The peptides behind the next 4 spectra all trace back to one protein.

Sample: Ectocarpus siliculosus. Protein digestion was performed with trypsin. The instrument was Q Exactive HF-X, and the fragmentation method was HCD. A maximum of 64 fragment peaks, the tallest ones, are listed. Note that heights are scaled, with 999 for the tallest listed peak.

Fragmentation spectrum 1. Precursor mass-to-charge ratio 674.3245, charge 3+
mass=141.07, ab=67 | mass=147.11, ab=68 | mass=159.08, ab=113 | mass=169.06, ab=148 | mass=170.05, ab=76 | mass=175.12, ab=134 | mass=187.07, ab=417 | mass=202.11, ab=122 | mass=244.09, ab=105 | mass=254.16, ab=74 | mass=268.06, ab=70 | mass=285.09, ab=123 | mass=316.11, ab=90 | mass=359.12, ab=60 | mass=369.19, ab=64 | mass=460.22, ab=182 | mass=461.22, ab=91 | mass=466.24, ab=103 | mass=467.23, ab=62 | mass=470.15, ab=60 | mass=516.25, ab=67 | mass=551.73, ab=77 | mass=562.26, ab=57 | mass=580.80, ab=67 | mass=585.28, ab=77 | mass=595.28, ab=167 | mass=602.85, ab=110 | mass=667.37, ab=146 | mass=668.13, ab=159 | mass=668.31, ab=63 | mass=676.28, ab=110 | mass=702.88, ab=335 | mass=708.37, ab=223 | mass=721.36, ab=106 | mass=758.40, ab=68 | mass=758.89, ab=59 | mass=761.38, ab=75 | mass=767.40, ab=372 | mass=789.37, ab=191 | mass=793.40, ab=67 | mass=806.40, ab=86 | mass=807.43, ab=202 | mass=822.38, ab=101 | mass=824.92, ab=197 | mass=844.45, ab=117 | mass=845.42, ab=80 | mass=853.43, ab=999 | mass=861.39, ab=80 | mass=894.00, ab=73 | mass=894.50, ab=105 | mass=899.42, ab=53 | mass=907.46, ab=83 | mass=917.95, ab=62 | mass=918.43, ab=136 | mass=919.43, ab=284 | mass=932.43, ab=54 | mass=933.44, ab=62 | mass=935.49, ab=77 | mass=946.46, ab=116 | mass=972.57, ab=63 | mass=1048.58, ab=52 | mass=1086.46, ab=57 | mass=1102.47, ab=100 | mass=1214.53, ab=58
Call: (+42.01)-SGEGDEAERLQVLEQYR 99%
Identified fragments:
159.08 a2
169.06 b2-H2O
175.12 y1
187.07 b2
244.09 GEG internal
316.11 b3
359.12 GEGD internal
466.24 y3
470.15 b5-H2O
595.28 y4
602.85 y9++
667.37 y10++
668.31 precursor-H2O+++
702.88 y11++
708.37 y5
758.40 y12-H2O++
758.89 y12-NH3++
767.40 y12++
807.43 y6
824.92 y13++
853.43 y14++
917.95 y15++
935.49 y7
946.46 y16++
1048.58 y8
1086.46 b10
1214.53 b11

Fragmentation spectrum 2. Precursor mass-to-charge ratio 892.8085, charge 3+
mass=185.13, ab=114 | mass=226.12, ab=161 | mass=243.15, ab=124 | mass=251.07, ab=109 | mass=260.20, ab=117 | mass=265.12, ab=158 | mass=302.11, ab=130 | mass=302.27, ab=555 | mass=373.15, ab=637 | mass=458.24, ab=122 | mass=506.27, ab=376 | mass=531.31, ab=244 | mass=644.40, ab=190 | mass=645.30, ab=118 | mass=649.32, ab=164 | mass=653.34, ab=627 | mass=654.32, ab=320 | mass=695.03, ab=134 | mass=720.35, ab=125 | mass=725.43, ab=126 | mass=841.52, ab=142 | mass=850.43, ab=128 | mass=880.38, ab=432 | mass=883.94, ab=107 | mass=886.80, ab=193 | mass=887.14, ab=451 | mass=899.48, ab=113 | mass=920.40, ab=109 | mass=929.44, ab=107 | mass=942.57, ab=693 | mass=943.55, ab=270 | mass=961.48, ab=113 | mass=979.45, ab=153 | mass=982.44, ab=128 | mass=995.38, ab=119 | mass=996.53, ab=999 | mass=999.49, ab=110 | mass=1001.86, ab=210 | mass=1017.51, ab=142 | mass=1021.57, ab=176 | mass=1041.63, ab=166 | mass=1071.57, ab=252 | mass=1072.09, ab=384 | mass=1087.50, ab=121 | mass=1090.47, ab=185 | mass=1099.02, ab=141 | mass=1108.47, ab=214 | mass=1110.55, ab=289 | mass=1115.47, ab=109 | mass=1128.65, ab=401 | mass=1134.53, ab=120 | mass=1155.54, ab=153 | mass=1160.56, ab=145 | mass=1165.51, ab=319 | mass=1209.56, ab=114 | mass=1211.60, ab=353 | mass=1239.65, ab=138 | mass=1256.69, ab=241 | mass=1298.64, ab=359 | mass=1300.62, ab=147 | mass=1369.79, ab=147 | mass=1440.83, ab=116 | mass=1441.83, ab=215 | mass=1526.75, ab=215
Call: EYNKTEDDLKALQSVGQIIGDVLK 99%
Identified fragments:
260.20 y2
265.12 a2
531.31 y5
644.40 y6
645.30 b11-H2O++
841.52 y16++
880.38 b7
886.80 precursor-H2O+++
887.14 precursor-NH3+++
942.57 y9
995.38 b8
1041.63 y10
1071.57 y20++
1090.47 b9-H2O
1108.47 b9
1128.65 y11
1256.69 y12
1369.79 y13
1440.83 y14

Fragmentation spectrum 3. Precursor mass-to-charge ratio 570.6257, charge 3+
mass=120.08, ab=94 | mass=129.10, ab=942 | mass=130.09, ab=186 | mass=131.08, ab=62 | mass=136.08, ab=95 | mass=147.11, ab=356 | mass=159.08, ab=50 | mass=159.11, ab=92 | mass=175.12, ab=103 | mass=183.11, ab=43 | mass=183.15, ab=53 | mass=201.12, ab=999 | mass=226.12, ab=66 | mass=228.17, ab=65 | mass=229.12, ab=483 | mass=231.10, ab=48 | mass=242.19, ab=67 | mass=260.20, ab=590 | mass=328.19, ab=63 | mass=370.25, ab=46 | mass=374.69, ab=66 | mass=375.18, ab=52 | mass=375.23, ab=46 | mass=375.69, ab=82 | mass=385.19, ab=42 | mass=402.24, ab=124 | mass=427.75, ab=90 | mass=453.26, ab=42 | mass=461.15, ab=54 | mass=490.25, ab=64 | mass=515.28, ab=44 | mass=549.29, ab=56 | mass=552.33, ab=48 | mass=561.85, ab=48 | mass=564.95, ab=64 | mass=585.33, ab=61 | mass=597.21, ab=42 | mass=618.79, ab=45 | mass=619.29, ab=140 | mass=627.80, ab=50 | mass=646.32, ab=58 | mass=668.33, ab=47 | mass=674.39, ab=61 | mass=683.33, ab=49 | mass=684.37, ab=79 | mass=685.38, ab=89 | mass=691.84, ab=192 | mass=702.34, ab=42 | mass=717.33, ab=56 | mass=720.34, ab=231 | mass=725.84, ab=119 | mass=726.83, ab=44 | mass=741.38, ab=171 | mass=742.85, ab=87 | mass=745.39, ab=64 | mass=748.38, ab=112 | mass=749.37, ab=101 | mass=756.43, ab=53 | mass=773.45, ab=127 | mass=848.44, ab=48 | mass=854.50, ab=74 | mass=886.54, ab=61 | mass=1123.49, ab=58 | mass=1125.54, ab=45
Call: DLVKEYNKTEDDLK 99%
Identified fragments:
129.10 y1-H2O
130.09 y1-NH3
136.08 imm. Y
147.11 y1
201.12 a2
228.17 VK internal
229.12 b2
231.10 TE internal
242.19 y2-H2O
260.20 y2
328.19 b3
375.23 y3
461.15 TEDD internal
490.25 y4
564.95 precursor-NH3+++
585.33 b5
618.79 y10-H2O++
619.29 y5
627.80 y10++
668.33 b11++
683.33 y11-NH3++
691.84 y11++
702.34 y6-H2O
717.33 b12-NH3++
720.34 y6
725.84 b12++
741.38 y12++
748.38 b6
848.44 y7
1125.54 y9

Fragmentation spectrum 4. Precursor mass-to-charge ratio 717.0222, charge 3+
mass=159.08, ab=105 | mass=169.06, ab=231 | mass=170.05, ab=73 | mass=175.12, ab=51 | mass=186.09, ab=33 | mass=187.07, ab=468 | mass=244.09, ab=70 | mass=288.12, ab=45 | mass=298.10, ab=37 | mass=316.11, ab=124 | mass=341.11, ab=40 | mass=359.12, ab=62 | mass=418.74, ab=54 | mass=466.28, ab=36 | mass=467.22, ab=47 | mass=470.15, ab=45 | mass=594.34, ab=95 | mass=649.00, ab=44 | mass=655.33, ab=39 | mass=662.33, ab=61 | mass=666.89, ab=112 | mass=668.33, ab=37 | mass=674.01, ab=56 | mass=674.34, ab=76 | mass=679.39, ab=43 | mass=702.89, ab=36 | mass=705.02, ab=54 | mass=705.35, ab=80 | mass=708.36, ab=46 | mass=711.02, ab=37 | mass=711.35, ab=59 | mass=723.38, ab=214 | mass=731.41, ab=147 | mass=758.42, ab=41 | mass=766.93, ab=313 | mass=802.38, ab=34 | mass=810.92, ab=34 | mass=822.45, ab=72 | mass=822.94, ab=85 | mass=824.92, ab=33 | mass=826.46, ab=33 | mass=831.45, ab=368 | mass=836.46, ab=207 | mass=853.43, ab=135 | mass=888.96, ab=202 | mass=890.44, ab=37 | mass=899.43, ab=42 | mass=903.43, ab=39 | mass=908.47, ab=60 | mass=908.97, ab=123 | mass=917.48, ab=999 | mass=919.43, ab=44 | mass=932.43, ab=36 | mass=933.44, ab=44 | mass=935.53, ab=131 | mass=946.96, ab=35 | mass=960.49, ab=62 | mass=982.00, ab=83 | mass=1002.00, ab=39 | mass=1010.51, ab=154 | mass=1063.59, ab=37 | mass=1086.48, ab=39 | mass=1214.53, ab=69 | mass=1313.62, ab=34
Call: (+42.01)-SGEGDEAERLQVLEQYRK 99%
Identified fragments:
159.08 a2
169.06 b2-H2O
187.07 b2
244.09 GEG internal
288.12 a3
298.10 b3-H2O
316.11 b3
359.12 GEGD internal
418.74 y6++
470.15 b5-H2O
594.34 y4
666.89 y10++
674.01 y17+++
674.34 y17+++ isotope
711.02 precursor-H2O+++
711.35 precursor-NH3+++
723.38 y5
731.41 y11++
758.42 y12-NH3++
766.93 y12++
822.45 y13-H2O++
822.94 y13-NH3++
831.45 y13++
836.46 y6
888.96 y14++
908.47 y15-H2O++
908.97 y15-NH3++
917.48 y15++
935.53 y7
982.00 y16++
1002.00 y17-NH3++
1010.51 y17++
1063.59 y8
1086.48 b10
1214.53 b11

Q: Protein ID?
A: AAA+ ATPase domain-containing protein (Esi_0098_0041, D7G9F8).

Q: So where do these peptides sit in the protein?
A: SGEGDEAERLQVLEQYR (2-18), SGEGDEAERLQVLEQYRK (2-19), DLVKEYNKTEDDLK (40-53), EYNKTEDDLKALQSVGQIIGDVLK (44-67).

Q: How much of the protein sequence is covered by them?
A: Covered residues: 46/394 (12%).